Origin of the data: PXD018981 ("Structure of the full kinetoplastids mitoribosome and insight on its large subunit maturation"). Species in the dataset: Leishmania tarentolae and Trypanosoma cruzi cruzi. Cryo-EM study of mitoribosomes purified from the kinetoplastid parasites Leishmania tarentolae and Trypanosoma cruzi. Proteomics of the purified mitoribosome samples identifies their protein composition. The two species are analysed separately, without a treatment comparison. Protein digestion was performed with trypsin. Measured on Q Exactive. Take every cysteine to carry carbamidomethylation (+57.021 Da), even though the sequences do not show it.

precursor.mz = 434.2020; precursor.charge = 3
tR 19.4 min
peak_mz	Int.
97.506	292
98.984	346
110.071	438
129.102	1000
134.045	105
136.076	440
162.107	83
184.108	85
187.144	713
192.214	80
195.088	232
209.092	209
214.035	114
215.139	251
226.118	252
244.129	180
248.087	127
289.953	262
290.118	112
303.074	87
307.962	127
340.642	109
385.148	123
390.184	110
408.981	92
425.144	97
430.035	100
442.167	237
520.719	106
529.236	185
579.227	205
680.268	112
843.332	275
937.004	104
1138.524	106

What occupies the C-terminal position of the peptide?
Aspartate, symbol D.

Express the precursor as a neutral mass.
1299.584 Da [(m/z − 1.00728) × 3].

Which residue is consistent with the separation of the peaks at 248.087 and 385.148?
The difference is 137.061, which corresponds to histidine (H), residue mass 137.059.

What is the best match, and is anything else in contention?
  DKTLYTHGHND (high)

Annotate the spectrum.
134.05 (y1); 248.09 (y2); 385.15 (y3); 442.17 (y4); 579.23 (y5); 290.12 (y5²⁺); 680.27 (y6); 340.64 (y6²⁺); 843.33 (y7); 529.24 (y9²⁺); 244.13 (b2); 425.14 (y4-NH3); 520.72 (y9-NH3²⁺); 226.12 (b2-H2O); 187.14 (int TL-CO); 195.09 (int HG); 215.14 (int TL); 110.07 (immonium H); 136.08 (immonium Y)

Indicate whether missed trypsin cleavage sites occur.
1: after K2.